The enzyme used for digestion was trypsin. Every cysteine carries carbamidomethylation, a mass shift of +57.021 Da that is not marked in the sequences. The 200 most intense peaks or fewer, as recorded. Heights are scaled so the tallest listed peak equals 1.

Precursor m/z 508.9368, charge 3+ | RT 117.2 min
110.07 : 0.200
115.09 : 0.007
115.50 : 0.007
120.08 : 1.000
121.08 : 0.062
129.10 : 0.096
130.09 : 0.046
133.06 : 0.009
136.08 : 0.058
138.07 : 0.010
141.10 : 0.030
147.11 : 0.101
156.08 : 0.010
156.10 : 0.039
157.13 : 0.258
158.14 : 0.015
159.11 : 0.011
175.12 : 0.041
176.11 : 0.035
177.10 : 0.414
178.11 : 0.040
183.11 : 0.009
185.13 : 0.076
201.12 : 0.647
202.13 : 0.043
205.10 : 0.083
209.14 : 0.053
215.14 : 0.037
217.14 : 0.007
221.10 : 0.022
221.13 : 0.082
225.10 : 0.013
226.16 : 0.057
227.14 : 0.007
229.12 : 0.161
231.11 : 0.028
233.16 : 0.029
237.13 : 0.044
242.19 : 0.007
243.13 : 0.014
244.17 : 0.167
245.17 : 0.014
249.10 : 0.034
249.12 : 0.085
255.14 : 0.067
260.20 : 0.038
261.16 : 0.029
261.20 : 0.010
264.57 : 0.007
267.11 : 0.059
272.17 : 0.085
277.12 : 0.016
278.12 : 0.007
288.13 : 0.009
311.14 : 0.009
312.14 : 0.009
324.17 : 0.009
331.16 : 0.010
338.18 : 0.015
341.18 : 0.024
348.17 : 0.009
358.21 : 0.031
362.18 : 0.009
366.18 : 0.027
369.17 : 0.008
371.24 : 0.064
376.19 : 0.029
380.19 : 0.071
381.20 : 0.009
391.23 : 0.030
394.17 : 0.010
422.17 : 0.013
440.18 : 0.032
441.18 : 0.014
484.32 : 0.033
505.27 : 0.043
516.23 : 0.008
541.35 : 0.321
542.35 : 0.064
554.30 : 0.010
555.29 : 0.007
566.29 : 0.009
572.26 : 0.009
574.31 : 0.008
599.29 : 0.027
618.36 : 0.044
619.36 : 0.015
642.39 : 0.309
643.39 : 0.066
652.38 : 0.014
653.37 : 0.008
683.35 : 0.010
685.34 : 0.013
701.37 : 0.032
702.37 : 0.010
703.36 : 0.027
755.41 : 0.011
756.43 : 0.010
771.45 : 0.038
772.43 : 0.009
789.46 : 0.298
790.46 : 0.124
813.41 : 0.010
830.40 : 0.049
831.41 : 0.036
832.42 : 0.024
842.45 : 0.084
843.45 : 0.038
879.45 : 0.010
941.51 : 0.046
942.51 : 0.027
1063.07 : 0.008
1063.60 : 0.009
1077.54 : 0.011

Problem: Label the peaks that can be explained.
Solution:
147.11: y1
244.17: y2
358.21: y3
505.27: y4
618.36: y5
755.41: y6
842.45: y7
941.51: y8
205.10: b2
683.35: b6
129.10: y1-H2O
130.09: y1-NH3
226.16: y2-H2O
227.14: y2-NH3
341.18: y3-NH3
177.10: a2
324.17: int HVS
338.18: int SHL
348.17: int EHV-H2O
362.18: int LEH-H2O
366.18: int EHV
380.19: int LEH
110.07: immonium H
120.08: immonium F
121.08: immonium F M+1
178.11: a2 M+1
245.17: y2 M+1
381.20: int LEH M+1
619.36: y5 M+1
843.45: y7 M+1
942.51: y8 M+1

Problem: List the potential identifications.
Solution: GFLEHVSHLFNPK - 99%
Probably co-isolated: ALEFYMLK, 2+, precursor 507.77. Ions: b2 185.13, y2 260.20, y3 391.23, y4 554.30, y5 701.37, y6 830.40